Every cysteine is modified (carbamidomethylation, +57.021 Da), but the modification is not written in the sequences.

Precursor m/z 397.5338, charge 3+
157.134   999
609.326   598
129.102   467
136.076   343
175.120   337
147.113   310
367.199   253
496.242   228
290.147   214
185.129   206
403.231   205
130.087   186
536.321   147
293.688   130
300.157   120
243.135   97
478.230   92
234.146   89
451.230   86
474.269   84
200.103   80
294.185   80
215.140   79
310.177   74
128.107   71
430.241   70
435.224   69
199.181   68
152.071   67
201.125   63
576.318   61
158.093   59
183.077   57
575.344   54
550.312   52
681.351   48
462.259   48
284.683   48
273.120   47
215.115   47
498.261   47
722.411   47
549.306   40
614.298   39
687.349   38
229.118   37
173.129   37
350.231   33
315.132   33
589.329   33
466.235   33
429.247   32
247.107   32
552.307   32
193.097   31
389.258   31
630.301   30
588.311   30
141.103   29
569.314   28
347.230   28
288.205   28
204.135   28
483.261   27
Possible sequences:
1) MKDLDNALDR 99%
PTMs: none | Theoretical neutral mass: 1189.5761 Da | Matched intensity: 15% | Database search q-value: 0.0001 | Observed mass: 1189.580 Da | Order taken from the database: M1-K2, D3-D5
Matched peaks: [(175.12, "y1"), (290.15, "y2"), (403.23, "y3"), (474.27, "y4"), (588.31, "y5"), (466.24, "y8^2"), (451.23, "b8^2"), (158.09, "y1-17"), (273.12, "y2-17")]

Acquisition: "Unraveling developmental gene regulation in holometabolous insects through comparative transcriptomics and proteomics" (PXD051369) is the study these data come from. This one is from Bombyx mori. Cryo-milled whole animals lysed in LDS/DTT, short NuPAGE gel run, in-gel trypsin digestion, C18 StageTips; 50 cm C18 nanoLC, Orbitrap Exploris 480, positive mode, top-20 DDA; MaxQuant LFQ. Recorded for this sample: material: whole animal; time: pupa, day 3 post-pupation; stage: pupa. The digestion used trypsin. Setup: Orbitrap Exploris 480, HCD.